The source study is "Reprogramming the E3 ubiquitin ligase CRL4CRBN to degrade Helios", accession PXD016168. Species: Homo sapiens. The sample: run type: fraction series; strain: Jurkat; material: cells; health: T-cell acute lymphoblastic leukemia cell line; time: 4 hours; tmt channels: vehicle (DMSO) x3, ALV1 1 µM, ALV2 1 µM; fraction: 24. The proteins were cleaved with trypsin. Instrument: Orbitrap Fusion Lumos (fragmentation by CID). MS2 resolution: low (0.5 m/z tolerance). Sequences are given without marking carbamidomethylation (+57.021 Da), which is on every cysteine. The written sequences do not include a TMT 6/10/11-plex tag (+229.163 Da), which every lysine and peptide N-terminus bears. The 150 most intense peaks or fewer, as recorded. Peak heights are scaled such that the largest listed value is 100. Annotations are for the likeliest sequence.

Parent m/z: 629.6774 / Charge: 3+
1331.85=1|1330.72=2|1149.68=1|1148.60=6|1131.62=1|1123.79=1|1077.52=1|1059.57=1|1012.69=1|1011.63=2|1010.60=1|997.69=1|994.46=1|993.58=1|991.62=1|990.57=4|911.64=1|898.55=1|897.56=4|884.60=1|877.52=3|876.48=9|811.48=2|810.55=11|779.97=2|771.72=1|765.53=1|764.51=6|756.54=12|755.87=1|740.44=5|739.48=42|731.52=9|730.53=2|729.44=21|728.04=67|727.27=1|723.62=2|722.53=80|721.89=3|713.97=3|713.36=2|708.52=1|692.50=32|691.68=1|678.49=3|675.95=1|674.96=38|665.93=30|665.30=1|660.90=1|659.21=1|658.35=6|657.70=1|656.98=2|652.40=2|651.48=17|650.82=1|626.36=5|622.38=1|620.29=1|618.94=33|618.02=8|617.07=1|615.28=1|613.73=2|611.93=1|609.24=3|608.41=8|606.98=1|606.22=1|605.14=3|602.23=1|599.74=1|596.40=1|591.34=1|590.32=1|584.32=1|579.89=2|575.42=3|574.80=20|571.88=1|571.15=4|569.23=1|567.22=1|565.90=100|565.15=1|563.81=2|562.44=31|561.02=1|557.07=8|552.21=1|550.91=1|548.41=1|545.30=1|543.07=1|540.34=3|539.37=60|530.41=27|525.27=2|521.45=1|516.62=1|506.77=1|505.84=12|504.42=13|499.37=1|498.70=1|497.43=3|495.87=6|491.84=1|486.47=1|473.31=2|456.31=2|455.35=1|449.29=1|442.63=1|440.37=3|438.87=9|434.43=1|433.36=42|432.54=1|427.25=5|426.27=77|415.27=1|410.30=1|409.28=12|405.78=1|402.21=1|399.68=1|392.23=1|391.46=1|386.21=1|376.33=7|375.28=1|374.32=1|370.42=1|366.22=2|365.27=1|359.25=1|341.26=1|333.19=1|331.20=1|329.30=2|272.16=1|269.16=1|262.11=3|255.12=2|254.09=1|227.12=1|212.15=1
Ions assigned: 329.30 (y3) | 426.27 (y4) | 539.37 (y5) | 626.36 (y6) | 739.48 (y7) | 810.55 (y8) | 897.56 (y9) | 579.89 (y11^2) | 658.35 (b4) | 729.44 (b5) | 876.48 (b6) | 438.87 (b6^2) | 990.57 (b7) | 1148.60 (b9) | 574.80 (b9^2) | 674.96 (b11^2) | 731.52 (b12^2) | 779.97 (b13^2) | 255.12 (y2-17) | 409.28 (y4-17) | 608.41 (y6-18) | 440.37 (y9-18^2) | 497.43 (y10-18^2) | 530.41 (b8-18^2) | 565.90 (b9-18^2) | 1330.72 (b11-18) | 665.93 (b11-18^2) | 722.53 (b12-18^2) | 410.30 (y4-17 M+1) | 427.25 (y4 M+1) | 540.34 (y5 M+1) | 609.24 (y6-18 M+1) | 659.21 (b4 M+1) | 730.53 (b5 M+1) | 740.44 (y7 M+1) | 811.48 (y8 M+1) | 877.52 (b6 M+1) | 898.55 (y9 M+1) | 991.62 (b7 M+1) | 1149.68 (b9 M+1) | 1331.85 (b11-18 M+1)
Sequence: EDALAFNSAISLPGPR (0.99)
Precursor error: +0.2 ppm | Bond coverage: 10 of 15 | Source protein: Cyclin-A2 (CCNA2, P20248) | Protein's organism: Homo sapiens